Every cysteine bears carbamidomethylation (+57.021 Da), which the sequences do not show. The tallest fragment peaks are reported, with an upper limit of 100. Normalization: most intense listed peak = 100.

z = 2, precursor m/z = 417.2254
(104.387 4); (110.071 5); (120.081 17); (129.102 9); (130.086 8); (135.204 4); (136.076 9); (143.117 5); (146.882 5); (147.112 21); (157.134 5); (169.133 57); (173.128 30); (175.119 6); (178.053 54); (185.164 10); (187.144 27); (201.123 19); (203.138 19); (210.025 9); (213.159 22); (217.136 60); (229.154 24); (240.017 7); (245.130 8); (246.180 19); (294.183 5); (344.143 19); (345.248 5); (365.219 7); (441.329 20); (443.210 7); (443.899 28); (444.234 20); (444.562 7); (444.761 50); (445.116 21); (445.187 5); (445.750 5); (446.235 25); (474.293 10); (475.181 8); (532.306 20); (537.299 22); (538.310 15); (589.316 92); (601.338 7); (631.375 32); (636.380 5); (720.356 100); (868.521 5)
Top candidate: LMDEVVK
Probability: 99%
Elemental formula: C36H64N8O12S; Precursor mass error: -0.2 ppm; Matched intensity: 39%; Cleavages seen: 6 of 6; Organism: Homo sapiens; Termini: one end was not made by the enzyme; Order not shown by the fragments: none
Assigned peaks:
| m/z | ion |
|---|---|
| 129.102 | y1-H2O+ |
| 130.086 | y1-NH3+ |
| 147.112 | y1+ |
| 217.136 | a2+ |
| 229.154 | y2-NH3+ |
| 245.130 | b2+ |
| 246.180 | y2+ |
| 344.143 | internal-DEV |
| 345.248 | y3+ |
| 443.210 | internal-DEVV |
| 474.293 | y4+ |
| 475.181 | internal-MDEV |
| 589.316 | y5+ |
| 720.356 | y6+ |

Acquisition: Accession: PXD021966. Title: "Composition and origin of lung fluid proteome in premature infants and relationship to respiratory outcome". The analysed material came from Homo sapiens. The proteins were cleaved with trypsin. Data were collected with HCD fragmentation on Q Exactive.